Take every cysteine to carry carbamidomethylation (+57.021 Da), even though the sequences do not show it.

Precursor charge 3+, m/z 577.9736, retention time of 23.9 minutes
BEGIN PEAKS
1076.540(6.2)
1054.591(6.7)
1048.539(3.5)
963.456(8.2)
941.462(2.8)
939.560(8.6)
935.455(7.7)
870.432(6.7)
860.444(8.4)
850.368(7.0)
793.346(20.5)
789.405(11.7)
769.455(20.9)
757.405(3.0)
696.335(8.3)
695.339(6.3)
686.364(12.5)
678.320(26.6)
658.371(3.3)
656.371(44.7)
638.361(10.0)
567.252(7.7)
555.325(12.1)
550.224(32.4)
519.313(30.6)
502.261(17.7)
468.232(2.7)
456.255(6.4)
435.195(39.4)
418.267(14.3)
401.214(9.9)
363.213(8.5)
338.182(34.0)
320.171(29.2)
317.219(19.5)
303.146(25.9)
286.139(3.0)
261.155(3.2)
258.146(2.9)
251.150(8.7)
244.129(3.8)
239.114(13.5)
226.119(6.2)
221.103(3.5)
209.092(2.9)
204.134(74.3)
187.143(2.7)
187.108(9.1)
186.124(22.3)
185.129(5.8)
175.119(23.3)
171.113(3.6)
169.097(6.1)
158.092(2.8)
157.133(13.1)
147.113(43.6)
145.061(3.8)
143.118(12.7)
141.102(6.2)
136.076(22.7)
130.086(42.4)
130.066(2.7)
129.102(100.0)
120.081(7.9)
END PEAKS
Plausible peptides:
1. YRN[+0.9840]DKN[+0.9840]GIIHTTIGK (95%)
PTMs: deamidation on N3 and deamidation on N6; Calculated mass: 1730.8951 Da; Precursor mass error: +2.2 ppm; Intensity explained: 74%; Backbone bonds with an ion: 13 of 14; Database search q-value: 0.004; Source protein: Large ribosomal subunit protein uL1 (rplA, P0A7L2)
Identified fragments:
y1-H2O: 129.102
y1-NH3: 130.086
immonium Y: 136.076
int GI-CO: 143.118
y1: 147.113
int GI: 171.113
y2-H2O: 186.124
y2-NH3: 187.108
y2: 204.134
int HT-H2O: 221.103
int HT: 239.114
int DK: 244.129
int IH: 251.150
int N[+0.9840]GI: 286.139
b2-NH3: 303.146
y3: 317.219
b2: 320.171
y4: 418.267
b3: 435.195
y5: 519.313
b4: 550.224
y6-H2O: 638.361
y6: 656.371
b5: 678.320
y7: 769.455
b6: 793.346
b7: 850.368
a8: 935.455
y9: 939.560
b8: 963.456
a9: 1048.539
y10: 1054.591
b9: 1076.540

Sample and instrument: The sample material stems from Escherichia coli. Sample details: run type: fraction series; material: cells; pool: peptides of all growth temperatures (37°C and 42°C); extract: high pH reversed-phase peptide fraction. Digestion of the proteins employed trypsin. The data come from Q Exactive.